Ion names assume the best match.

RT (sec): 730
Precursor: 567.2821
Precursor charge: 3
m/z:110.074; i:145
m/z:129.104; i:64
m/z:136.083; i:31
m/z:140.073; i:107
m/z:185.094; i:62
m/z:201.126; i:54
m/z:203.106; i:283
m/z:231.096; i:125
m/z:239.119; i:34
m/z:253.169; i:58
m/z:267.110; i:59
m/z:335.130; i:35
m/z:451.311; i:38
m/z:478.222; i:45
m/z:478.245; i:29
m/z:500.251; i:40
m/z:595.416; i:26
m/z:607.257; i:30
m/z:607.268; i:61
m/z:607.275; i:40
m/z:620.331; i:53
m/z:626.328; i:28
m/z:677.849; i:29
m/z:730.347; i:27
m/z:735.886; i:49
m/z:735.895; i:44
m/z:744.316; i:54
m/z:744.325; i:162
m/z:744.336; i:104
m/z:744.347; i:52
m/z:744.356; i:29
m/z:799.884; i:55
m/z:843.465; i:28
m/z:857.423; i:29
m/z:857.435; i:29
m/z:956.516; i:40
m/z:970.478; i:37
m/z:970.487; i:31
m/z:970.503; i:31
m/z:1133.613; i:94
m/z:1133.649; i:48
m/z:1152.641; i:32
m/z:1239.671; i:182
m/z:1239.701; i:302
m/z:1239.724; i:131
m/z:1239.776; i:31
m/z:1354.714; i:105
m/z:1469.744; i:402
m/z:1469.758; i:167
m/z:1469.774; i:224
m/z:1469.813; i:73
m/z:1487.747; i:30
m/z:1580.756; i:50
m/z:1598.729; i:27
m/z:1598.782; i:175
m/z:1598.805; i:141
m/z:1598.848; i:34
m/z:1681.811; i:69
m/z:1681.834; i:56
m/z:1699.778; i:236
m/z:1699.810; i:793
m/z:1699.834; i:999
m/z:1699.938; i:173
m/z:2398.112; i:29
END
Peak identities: 110.074 [imm. H]; 203.106 [a2]; 231.096 [b2]; 478.222 [y4]; 500.251 [DDLR internal]; 607.268 [y5]; 677.849 [y11^2]; 730.347 [b6]; 744.325 [y6]; 799.884 [y13^2]; 857.423 [y7]; 956.516 [b8]; 970.503 [y8]; 1239.671 [y10]; 1354.714 [y11]; 1469.744 [y12]; 1580.756 [y13-H2O]; 1598.782 [y13]; 1699.834 [parent]
Best hit: TEDDLRLIHERESS
Est. probability: 99%
Modified residues: none
Monoisotopic mass: 1698.8173 Da
Precursor error: +4.2 ppm
Share of listed intensity explained: 43%
From protein: Syntaxin-7 (STX7, O15400)
Residues: 161-174
Species: Homo sapiens

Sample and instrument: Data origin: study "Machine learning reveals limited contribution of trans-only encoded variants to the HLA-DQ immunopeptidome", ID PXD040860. In terms of species, the sample is from Homo sapiens. Sample conditions: run type: fraction series; strain: IHW09100; material: HLA-homozygous B lymphoblastoid cells; medium: RPMI with 15% fetal bovine serum and sodium pyruvate; extract: HLA-DQ-bound peptides (SPVL3 antibody affinity eluate); fraction: RP-HPLC fraction 18. The peptides were not produced by a protease digestion step. The peptides were measured on TripleTOF 5600.